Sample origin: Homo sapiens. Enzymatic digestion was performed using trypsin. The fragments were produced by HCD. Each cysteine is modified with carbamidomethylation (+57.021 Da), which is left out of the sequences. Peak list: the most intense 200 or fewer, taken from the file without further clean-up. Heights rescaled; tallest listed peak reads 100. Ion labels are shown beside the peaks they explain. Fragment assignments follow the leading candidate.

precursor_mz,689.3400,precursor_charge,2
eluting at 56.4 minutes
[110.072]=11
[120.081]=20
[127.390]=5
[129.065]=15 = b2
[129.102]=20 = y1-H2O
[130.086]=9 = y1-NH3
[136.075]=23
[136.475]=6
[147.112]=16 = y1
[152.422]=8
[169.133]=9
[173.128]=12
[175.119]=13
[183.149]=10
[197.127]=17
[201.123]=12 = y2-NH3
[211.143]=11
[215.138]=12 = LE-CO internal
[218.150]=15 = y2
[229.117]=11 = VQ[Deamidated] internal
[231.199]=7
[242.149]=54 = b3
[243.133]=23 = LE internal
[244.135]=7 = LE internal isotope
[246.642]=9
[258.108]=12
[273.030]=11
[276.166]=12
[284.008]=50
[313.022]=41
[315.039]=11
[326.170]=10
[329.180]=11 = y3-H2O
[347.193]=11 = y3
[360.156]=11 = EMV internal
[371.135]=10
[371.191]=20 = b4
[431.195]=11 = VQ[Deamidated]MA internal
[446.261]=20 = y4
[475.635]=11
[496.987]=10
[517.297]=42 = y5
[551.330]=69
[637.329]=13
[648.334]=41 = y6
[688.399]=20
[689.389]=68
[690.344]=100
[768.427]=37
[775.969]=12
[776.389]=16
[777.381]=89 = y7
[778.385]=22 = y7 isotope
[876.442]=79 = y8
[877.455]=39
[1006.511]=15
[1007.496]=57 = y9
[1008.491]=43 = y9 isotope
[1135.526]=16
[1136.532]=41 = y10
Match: GALEMVQ[Deamidated]MAVEAK
How sure: very strong
Alternatives: none in contention
Mods: deamidation on Q7 | Calculated mass: 1376.6680 Da | Error: -1.8 ppm | Protein match: Trafficking protein particle complex subunit 3 (TRAPPC3, O43617) | Position in protein: 137-149 | Order taken from the database: G1-A2